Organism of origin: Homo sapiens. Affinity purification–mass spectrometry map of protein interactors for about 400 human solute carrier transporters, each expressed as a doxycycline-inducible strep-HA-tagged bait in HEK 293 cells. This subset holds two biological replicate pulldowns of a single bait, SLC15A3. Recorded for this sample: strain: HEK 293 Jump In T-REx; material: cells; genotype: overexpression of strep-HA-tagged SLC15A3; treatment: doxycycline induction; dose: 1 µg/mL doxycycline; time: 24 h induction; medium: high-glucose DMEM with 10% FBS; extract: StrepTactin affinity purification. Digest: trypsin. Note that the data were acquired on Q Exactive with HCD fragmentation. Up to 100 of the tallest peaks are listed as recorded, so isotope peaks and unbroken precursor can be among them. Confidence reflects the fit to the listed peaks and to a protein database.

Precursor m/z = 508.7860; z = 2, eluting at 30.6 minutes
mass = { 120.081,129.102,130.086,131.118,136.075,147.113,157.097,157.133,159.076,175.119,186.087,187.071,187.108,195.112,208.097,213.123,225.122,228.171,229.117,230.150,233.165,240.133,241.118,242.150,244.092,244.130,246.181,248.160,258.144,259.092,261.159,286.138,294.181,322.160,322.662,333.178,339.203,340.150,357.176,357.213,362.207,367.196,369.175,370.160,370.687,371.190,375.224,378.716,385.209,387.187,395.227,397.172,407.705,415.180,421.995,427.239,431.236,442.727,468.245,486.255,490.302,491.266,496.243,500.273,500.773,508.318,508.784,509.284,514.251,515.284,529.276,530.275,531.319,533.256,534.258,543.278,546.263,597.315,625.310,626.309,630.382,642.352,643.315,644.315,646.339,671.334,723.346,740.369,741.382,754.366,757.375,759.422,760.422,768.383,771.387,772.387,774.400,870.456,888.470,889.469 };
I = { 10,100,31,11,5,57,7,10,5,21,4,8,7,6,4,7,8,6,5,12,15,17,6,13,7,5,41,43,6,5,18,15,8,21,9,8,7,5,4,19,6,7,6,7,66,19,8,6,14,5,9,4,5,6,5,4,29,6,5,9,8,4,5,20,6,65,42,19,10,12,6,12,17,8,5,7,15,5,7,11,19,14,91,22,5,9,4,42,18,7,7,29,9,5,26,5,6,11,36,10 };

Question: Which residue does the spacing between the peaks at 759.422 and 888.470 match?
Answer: The distance between the peaks is 129.048, which fits the residue mass of glutamate (E), 129.043.

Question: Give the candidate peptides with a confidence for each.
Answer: KEEVGVEVK
Est. probability: 99%

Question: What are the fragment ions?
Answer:
129.102,y1-H2O
130.086,y1-NH3
147.113,y1
228.171,y2-H2O
230.150,a2
240.133,b2-H2O
241.118,b2-NH3
246.181,y2
258.144,b2
286.138,internal-EVG
357.213,y3-H2O
369.175,b3-H2O
370.160,b3-NH3
375.224,y3
385.209,internal-EVGV
387.187,b3
415.180,internal-EEVG
468.245,b4-H2O
486.255,b4
500.273,p-NH3^2
500.773,p-NH3^2 iso1
508.784,p^2
509.284,p^2 iso1
515.284,a5
531.319,y5
543.278,b5
630.382,y6
754.366,b7-NH3
759.422,y7
760.422,y7 iso1
771.387,b7
772.387,b7 iso1
870.456,b8
888.470,y8
889.469,y8 iso1

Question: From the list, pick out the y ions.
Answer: y1, y2, y3, y5, y6, y7 and y8.